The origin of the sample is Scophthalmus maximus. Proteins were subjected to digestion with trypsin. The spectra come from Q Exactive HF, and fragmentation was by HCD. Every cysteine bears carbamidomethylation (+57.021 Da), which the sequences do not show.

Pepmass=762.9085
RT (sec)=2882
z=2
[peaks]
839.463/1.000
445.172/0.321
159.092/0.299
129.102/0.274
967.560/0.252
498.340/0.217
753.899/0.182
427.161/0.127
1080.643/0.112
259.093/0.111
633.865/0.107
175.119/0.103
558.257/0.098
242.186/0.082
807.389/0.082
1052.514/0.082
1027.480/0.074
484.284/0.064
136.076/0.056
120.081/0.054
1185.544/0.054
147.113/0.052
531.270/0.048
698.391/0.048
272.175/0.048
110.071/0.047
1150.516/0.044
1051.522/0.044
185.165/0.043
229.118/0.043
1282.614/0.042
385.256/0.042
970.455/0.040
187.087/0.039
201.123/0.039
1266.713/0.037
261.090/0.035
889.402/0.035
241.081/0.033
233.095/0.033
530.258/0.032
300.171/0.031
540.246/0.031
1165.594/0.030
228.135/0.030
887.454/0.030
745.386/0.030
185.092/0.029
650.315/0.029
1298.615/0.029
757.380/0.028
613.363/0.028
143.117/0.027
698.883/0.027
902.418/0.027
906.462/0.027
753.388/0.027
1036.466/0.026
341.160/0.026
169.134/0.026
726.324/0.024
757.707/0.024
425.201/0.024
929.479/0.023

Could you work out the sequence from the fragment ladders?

The uncharged mass of the precursor at m/z 762.9085 (2+) is 1523.802 Da.

For the y series, read from the C-terminus and start from water plus a proton (19.018):
y1 175.119: +156.101 = R
y3 385.256: +210.137 = a gap (could be L/I + P, in either order)
y4 498.340: +113.084 = L/I
y5 613.363: +115.023 = D
y7 839.463: +226.100 = a gap (could be E + P, in either order)
y8 967.560: +128.097 = K
y9 1080.643: +113.083 = L/I
y10 1266.713: +186.070 = W
From the end of the y ladder to the whole peptide (MH+): 258.10 = possibly E + E

Starting from a proton (1.007), the b series reads from the N-terminus:
b2 259.093: +258.086 = possibly E + E
b3 445.172: +186.079 = W
b4 558.257: +113.085 = L/I
b ion 1027.480: +469.223 = a gap of unknown composition

Result: <258.086>WLK<226.100>DL<210.137>R, incomplete where a mass is shown. L = Leu or Ile.

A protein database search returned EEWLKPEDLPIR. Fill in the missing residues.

Gap 258.086 -> EE (258.085)
Gap 226.100 -> PE (226.095)
Gap 210.137 -> PI (210.137)
Peptide mass: 1523.798 Da (calculated).

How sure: 99%
What each peak is: 159.09 imm W | 175.12 y1 | 201.12 internal-DL-CO | 229.12 internal-DL | 241.08 b2-H2O | 242.19 internal-LK | 259.09 b2 | 272.18 internal-WL-CO | 300.17 internal-WL | 385.26 y3 | 427.16 b3-H2O | 445.17 b3 | 484.28 y8^2 | 498.34 y4 | 530.26 a4 | 540.25 b4-H2O | 558.26 b4 | 613.36 y5 | 633.87 y10^2 | 698.39 y11^2 | 753.90 parent-H2O^2 | 839.46 y7 | 967.56 y8 | 1027.48 b8 | 1080.64 y9 | 1266.71 y10